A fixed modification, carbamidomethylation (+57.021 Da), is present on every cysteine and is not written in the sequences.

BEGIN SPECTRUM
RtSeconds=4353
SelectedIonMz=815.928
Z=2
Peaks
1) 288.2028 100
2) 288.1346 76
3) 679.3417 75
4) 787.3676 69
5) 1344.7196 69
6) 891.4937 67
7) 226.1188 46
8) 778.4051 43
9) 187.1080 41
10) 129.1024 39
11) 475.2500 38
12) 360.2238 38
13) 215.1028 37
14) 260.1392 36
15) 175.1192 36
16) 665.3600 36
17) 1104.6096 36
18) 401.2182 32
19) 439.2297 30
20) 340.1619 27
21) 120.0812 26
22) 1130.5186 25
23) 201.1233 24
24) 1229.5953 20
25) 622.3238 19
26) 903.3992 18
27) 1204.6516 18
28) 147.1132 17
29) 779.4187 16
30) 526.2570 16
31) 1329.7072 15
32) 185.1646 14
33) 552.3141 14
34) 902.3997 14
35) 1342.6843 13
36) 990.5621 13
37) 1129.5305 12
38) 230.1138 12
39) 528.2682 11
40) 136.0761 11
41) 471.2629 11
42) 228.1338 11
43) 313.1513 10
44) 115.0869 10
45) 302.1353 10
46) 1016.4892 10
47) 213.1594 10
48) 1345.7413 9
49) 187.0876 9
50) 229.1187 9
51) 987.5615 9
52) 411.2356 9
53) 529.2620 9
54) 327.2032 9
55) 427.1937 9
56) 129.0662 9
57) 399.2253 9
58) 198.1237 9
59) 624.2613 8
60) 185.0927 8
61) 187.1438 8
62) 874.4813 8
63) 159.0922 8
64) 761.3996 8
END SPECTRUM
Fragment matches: 175.12: y1 +R; 761.40: y7; 874.48: y8 +I; 987.56: y9 +I; 215.10: b2 +DV; 187.11: a2
Call: DVAGSDVIIITAGM[+15.9949]PR
Confidence: 0.80
Competing matches: anything else 0.20
Precursor neutral mass: 1629.841 Da

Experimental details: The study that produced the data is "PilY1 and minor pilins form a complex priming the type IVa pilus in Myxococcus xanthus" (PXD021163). Source species: Myxococcus xanthus DK 1622. The digesting enzyme was trypsin. Acquisition instrument: Q Exactive.